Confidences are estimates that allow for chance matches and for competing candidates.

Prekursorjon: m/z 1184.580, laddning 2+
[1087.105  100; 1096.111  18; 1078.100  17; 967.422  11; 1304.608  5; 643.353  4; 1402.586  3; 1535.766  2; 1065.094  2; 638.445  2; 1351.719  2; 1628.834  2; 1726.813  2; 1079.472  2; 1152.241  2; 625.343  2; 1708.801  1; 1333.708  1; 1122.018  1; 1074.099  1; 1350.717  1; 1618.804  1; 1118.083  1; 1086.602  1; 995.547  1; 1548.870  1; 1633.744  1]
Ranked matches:
  [TMT6plex]-IIVT[Phospho]S[Phospho]DENLHTLPSGAVGR - low, 55%
Observed mass: 2367.145 Da
Peak labels:
625.34  y7-H2O+
638.45  b4-H3PO4+
643.35  y7+
1333.71  y13-NH3+
1350.72  y13+
1708.80  b12-NH3+

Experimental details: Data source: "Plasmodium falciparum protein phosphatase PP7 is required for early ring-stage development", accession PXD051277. The sample was taken from Plasmodium falciparum 3D7. Recorded for this sample: strain: 3D7 DiCre PP7-HA:loxP; material: schizonts (saponin-lysed parasite pellet); medium: RPMI 1640 with Albumax II in human erythrocytes; extract: SMOAC phosphopeptide enrichment, basic reversed-phase fractionation; tmt channels: vehicle (DMSO) vs rapamycin-induced PP7 disruption, 5 each; fraction: fraction 4. The peptides come from proteins digested with trypsin. The mass spectrometer used was Orbitrap Eclipse, with CID as the fragmentation method.